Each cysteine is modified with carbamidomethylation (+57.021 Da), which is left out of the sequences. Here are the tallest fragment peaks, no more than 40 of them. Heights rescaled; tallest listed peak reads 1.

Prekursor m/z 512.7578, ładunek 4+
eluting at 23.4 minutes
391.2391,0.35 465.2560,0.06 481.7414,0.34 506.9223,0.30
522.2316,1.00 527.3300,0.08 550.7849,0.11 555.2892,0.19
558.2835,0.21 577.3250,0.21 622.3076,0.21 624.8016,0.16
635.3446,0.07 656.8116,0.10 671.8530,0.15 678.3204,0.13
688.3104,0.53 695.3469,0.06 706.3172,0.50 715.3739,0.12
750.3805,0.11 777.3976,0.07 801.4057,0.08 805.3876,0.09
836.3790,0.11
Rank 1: RYSDPSVQADKSHWPFK (high, 99%)
Calculated mass: 2046.9912 Da | Mass error: +5.3 ppm | Explained intensity: 64% | Bond coverage: 8 of 16 | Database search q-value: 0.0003 | Observed mass: 2047.002 Da | Order not shown by the fragments: R1-D4, A9-D10, S12-W14, P15-K17
Fragment matches: y_3 391.2391 | y_6 801.4057 | y_7++ 465.2560 | y_9++ 558.2835 | y_10++ 622.3076 | y_11++ 671.8530 | y_12++ 715.3739 | b_4 522.2316 | b_6 706.3172 | b_7 805.3876 | b_6-H2O 688.3104 | a_6 678.3204

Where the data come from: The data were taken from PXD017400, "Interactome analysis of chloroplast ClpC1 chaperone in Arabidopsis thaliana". The material is from Arabidopsis thaliana. Conditions of this sample: material: rosette leaf, StrepTactin affinity eluate. Proteins were digested with trypsin. Which instrument? Q Exactive.